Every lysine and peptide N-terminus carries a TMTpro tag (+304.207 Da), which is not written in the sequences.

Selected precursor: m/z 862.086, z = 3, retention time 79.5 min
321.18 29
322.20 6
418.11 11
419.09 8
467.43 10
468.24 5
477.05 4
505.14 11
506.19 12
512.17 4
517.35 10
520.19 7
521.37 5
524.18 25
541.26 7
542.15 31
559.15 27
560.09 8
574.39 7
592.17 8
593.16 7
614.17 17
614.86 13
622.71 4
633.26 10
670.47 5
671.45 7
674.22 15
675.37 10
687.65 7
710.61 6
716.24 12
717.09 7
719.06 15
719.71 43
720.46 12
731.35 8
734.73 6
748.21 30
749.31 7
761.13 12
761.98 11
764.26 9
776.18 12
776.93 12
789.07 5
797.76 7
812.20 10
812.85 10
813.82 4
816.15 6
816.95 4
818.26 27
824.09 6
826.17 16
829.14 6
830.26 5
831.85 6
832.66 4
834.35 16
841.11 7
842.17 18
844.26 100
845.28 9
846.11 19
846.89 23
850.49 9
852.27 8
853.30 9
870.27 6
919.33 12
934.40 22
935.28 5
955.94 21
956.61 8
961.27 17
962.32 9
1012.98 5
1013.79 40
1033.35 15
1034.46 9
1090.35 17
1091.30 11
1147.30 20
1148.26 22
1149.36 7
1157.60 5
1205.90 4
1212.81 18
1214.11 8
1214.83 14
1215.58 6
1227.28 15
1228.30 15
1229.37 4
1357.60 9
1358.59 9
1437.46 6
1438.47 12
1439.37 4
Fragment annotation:
- y5, 559.15
- y6, 674.22
- y8, 846.11
- y9, 961.27
- y10, 1090.35
- y11, 1227.28
- y11++, 614.17
- y13, 1437.46
- y13++, 719.71
- y14++, 776.18
- y15++, 826.17
- b3, 520.19
- b4, 633.26
- b7, 934.40
- b8, 1033.35
- b9, 1147.30
- b11, 1357.60
- b13++, 812.20
- b16++, 955.94
- b17++, 1013.79
- y5-H2O, 541.26
- y5-NH3, 542.15
- b5 or b12++, 748.21
- y5 iso1, 560.09
- b7 iso1, 935.28
- y9 iso1, 962.32
- b8 iso1, 1034.46
- y10 iso1, 1091.30
- b11 iso1, 1358.59
Suggested sequence: GSALDDAVNPLHEN(deam)GDDSLSPR [95%]
Modifications: deamidation on N14
Molecular formula: C101[13C]7H171N29[15N]2O42
Calculated mass: 2583.2373 Da
Bonds covered: 11 of 21
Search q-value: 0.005
Source protein: PHD finger protein 20 (PHF20, Q9BVI0)
Residues: 861-882
Taxon: Homo sapiens
Neutral mass: 2583.236 Da
Residues whose order the peaks leave open: G1-A3, D5-A7, P10-L11, G15-D16, S18-R22

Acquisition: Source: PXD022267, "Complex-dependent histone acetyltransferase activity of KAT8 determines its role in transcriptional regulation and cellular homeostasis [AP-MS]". Organism(s): Homo sapiens. Conditions of this sample: strain: THP-1; material: cells, anti-FLAG immunoprecipitate; treatment: anti-FLAG pull-down; mixed bait: parental, FLAG-KANSL2, FLAG-KANSL3, FLAG-KAT8. Proteolytic enzyme: trypsin. Fragment spectra were generated by CID and measured on Orbitrap Fusion Lumos. Fragment tolerance: 0.5 m/z.